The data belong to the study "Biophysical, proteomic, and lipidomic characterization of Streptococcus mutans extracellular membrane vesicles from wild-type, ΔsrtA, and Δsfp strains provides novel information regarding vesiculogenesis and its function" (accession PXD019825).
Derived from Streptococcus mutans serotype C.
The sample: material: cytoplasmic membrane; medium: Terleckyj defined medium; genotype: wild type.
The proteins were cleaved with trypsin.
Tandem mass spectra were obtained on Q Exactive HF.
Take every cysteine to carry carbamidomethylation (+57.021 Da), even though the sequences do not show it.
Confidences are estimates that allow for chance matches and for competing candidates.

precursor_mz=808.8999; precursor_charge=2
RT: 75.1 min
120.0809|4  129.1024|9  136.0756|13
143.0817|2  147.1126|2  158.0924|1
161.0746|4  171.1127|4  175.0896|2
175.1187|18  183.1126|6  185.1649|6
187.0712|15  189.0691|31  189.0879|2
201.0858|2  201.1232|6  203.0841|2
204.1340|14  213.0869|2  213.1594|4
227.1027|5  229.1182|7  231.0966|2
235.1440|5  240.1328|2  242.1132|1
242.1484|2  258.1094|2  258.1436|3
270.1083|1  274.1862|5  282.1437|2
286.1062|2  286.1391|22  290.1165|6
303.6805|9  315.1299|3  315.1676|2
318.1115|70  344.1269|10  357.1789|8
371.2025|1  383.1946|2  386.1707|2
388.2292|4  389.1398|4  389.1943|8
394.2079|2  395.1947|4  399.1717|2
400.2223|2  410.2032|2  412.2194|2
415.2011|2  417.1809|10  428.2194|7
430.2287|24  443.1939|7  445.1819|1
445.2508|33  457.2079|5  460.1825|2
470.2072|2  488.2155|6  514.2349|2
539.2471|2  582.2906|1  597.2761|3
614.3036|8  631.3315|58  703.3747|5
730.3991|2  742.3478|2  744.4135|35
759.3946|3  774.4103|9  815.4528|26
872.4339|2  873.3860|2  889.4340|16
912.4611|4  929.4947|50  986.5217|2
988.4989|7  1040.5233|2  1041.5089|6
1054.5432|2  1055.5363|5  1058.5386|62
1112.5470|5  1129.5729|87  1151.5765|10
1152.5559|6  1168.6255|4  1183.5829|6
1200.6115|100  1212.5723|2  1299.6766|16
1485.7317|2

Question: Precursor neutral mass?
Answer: That works out to 1615.785 Da: (m/z − 1.00728) × 2.

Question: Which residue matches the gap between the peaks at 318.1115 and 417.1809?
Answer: They sit 99.0694 apart, and that matches valine (V) (residue mass 99.0684).

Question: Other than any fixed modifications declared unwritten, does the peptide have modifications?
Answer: No modification to report.

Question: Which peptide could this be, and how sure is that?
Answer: MGEVAAENAIWGNVR (99%)

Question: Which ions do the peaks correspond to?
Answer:
y1: 175.12
y2: 274.19
y3: 388.23
y4: 445.25
y5: 631.33
y6: 744.41
y7: 815.45
y8: 929.49
y9: 1058.54
y10: 1129.57
y11: 1200.61
y12: 1299.68
y14: 1485.73
b2: 189.07
b3: 318.11
b4: 417.18
b5: 488.22
b9: 873.39
y1-NH3: 158.09
y3-NH3: 371.20
y4-NH3: 428.22
y5-NH3: 614.30
y8-NH3: 912.46
y9-H2O: 1040.52
y9-NH3: 1041.51
y10-NH3: 1112.55
y11-NH3: 1183.58
b4-H2O: 399.17
b5-H2O: 470.21
a2: 161.07
a3: 290.12
internal AA: 143.08
internal VA: 171.11
internal GE: 187.07
internal AE: 201.09
internal EV-CO: 201.12
internal EV: 229.12
internal VAA: 242.15
internal GEV: 286.14
internal AEN: 315.13
internal GEVA: 357.18

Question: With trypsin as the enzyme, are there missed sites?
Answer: There are none.

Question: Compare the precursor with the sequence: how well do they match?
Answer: Error +4.7 ppm vs. calculated m/z 808.8961.